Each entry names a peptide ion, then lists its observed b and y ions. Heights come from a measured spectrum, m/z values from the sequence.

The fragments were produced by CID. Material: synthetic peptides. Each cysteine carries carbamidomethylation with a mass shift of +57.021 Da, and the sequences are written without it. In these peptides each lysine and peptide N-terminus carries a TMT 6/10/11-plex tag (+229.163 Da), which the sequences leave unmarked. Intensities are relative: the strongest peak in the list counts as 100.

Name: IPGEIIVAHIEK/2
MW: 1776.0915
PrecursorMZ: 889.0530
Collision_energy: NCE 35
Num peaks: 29
343.254 33 b1
376.276 31 y1
440.307 1 b2
505.318 13 y2
519.829 2 y7^2+
576.371 5 y8^2+
580.355 1 b9^2+
618.402 15 y3
626.371 10 b4
636.898 1 b10^2+
640.892 1 y9^2+
669.403 1 y10^2+
701.419 2 b11^2+
717.930 61 y11^2+
739.455 14 b5
755.461 31 y4
826.498 31 y5
852.539 18 b6
925.567 24 y6
951.608 18 b7
1022.645 14 b8
1038.651 20 y7
1151.735 12 y8
1159.704 8 b9
1272.788 6 b10
1280.778 3 y9
1337.799 7 y10
1401.830 13 b11
1434.852 100 y11

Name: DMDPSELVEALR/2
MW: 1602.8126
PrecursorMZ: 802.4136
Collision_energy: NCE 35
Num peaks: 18
345.197 8 b1
359.240 5 y3
476.238 4 b2
488.283 1 y4
587.351 2 y5
591.265 95 b3
700.435 7 y6
775.349 1 b5
829.478 1 y7
904.392 9 b6
1013.563 100 y9
1017.476 4 b7
1116.544 4 b8
1128.589 3 y10
1245.587 6 b9
1259.630 5 y11
1316.624 3 b10
1429.708 3 b11

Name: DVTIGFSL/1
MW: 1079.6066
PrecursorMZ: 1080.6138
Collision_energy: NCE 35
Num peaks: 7
345.197 22 b1
444.266 23 b2
545.313 55 b3
658.397 61 b4
715.419 84 b5
862.487 100 b6
949.519 67 b7

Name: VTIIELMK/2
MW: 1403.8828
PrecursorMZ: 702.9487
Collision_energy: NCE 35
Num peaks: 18
329.239 54 b1
375.225 1 y4^2+
376.276 54 y1
430.286 57 b2
431.767 16 y5^2+
488.309 4 y6^2+
507.316 56 y2
538.833 2 y7^2+
543.370 69 b3
620.400 86 y3
656.454 67 b4
749.443 79 y4
785.497 88 b5
862.527 99 y5
898.581 52 b6
975.611 36 y6
1029.622 23 b7
1076.659 100 y7

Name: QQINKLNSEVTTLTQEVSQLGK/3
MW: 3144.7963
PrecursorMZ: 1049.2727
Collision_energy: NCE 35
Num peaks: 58
358.229 5 b1
376.276 29 y1
430.774 2 y6^2+
433.297 38 y2
486.287 5 b2
495.295 2 y7^2+
535.840 5 b5^2+
546.381 25 y3
592.382 7 b6^2+
599.371 4 b3
649.403 11 b7^2+
666.390 4 y10^2+
674.440 16 y4
692.919 7 b8^2+
713.414 5 b4
716.914 5 y11^2+
757.441 40 b9^2+
761.472 51 y5
767.438 5 y12^2+
806.975 31 b10^2+
816.972 9 y13^2+
857.499 27 b11^2+
860.540 51 y6
881.493 9 y14^2+
908.022 33 b12^2+
925.009 5 y15^2+
964.565 40 b13^2+
982.031 11 y16^2+
989.583 45 y7
1015.088 65 b14^2+
1038.573 7 y17^2+
1070.672 13 b5
1079.118 29 b15^2+
1117.641 27 y8
1143.639 47 b16^2+
1183.756 11 b6
1193.173 100 b17^2+
1217.202 5 y18^2+
1218.689 51 y9
1236.689 25 b18^2+
1274.223 9 y19^2+
1297.799 5 b7
1300.718 38 b19^2+
1330.765 9 y20^2+
1331.773 16 y10
1357.260 69 b20^2+
1384.831 5 b8
1385.771 18 b21^2+
1394.795 11 y21^2+
1432.821 16 y11
1513.874 7 b9
1533.869 13 y12
1612.942 7 b10
1632.937 4 y13
1713.990 5 b11
1815.038 4 b12
1849.012 4 y15
1928.122 2 b13

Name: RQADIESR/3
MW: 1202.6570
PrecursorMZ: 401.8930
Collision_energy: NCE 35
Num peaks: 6
175.119 67 y1
262.151 33 y2
350.701 44 b4^2+
386.271 100 b1
471.764 33 b6^2+
504.278 22 y4

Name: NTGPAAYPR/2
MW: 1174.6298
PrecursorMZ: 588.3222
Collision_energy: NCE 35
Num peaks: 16
175.119 5 y1
272.172 14 y2
344.213 30 b1
435.235 11 y3
445.261 22 b2
502.282 27 b3
506.272 8 y4
577.309 2 y5
599.335 2 b4
670.372 31 b5
674.362 26 y6
731.383 51 y7
741.409 89 b6
832.431 49 y8
904.473 100 b7
1001.525 11 b8

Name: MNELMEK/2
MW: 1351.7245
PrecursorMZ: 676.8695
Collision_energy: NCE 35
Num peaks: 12
361.211 35 b1
376.276 70 y1
475.254 30 b2
505.318 48 y2
604.296 100 b3
636.359 74 y3
717.380 57 b4
749.443 87 y4
848.421 43 b5
878.485 30 y5
977.463 65 b6
992.528 74 y6

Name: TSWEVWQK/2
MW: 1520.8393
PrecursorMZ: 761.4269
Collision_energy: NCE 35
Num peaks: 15
331.218 15 b1
376.276 43 y1
418.250 14 b2
504.334 36 y2
596.322 10 y7^2+
604.329 20 b3
690.414 100 y3
733.372 98 b4
789.482 52 y4
832.440 79 b5
918.525 31 y5
1018.520 26 b6
1104.604 25 y6
1146.578 25 b7
1191.636 33 y7

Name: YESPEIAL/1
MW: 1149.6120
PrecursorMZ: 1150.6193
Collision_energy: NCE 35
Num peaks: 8
393.234 8 b1
522.276 30 b2
542.318 2 y5
609.308 44 b3
706.361 1 b4
835.404 75 b5
948.488 100 b6
1019.525 98 b7

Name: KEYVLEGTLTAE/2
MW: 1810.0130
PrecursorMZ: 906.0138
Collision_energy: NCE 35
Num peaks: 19
433.229 1 y4
587.428 6 b1
591.298 1 y6
610.868 36 b6^2+
639.379 23 b7^2+
689.903 100 b8^2+
716.471 10 b2
720.341 3 y7
746.445 74 b9^2+
796.969 84 b10^2+
832.487 61 b11^2+
833.425 33 y8
879.534 7 b3
978.602 16 b4
1091.687 22 b5
1220.729 20 b6
1277.751 7 b7
1378.798 9 b8
1491.882 6 b9

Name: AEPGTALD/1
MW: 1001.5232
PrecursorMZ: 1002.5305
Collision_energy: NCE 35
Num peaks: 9
301.207 11 b1
430.250 93 b2
527.303 8 b3
573.288 39 y6
584.324 7 b4
685.372 32 b5
702.330 9 y7
756.409 90 b6
869.493 100 b7

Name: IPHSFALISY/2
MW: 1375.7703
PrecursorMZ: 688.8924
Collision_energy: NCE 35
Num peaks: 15
269.113 2 y2
343.254 2 b1
382.197 1 y3
406.237 4 b5^2+
441.755 52 b6^2+
498.297 100 b7^2+
554.839 58 b8^2+
577.366 4 b3
598.355 36 b9^2+
664.398 2 b4
811.466 3 b5
882.503 5 b6
995.588 8 b7
1034.531 2 y9
1108.672 3 b8